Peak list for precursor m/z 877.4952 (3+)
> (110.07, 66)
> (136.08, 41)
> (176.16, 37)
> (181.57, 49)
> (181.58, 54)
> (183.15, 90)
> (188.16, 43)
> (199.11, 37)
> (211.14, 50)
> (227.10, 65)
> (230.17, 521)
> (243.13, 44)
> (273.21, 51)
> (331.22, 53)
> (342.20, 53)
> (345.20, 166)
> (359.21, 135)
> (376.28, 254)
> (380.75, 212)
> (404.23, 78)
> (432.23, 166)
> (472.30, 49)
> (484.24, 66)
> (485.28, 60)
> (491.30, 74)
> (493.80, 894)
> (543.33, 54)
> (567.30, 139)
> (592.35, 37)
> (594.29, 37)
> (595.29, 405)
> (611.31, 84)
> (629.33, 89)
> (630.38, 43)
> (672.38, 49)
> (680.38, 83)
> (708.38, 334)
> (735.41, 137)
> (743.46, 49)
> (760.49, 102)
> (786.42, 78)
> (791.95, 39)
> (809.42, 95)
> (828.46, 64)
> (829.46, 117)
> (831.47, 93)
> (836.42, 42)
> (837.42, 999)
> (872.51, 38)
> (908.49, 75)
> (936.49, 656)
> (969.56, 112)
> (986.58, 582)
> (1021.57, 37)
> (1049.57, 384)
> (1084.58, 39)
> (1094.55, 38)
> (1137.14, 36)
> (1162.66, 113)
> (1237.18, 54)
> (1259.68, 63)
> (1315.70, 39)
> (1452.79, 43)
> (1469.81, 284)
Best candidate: (tmt)-ELAENINAVTLLREELSEK(tmt) via the M+1 peak
Confidence: very low, 20%
Next best: (tmt)-ELAENIN(deam)AVTLLREELSEK(tmt) - very low, 5%
Precursor neutral mass: 2629.464 Da (M+1 peak)
Annotated peaks (top candidate):
mz,ion
376.28,y1 +K(tmt)
592.35,y3 +SE
359.21,b1 +(tmt)-E
472.30,b2 +L
543.33,b3 +A
672.38,b4 +E
786.42,b5 +N
1084.58,b8 +INA
331.22,a1
230.17,intact tag

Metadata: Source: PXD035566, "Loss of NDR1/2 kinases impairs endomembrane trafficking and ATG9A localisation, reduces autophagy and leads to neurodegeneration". Sample: Mus musculus. Recorded for this sample: strain: C57BL/6J background; material: hippocampus; time: postnatal day 20; extract: total proteome (phospho-enrichment flow-through), high-pH reversed-phase fraction; tmt mix: 5 control and 5 Ndr1/2 double knockout hippocampi; fraction: high-pH fraction 4. Protease used: trypsin. Tandem mass spectra were obtained on Orbitrap Eclipse by means of HCD fragmentation.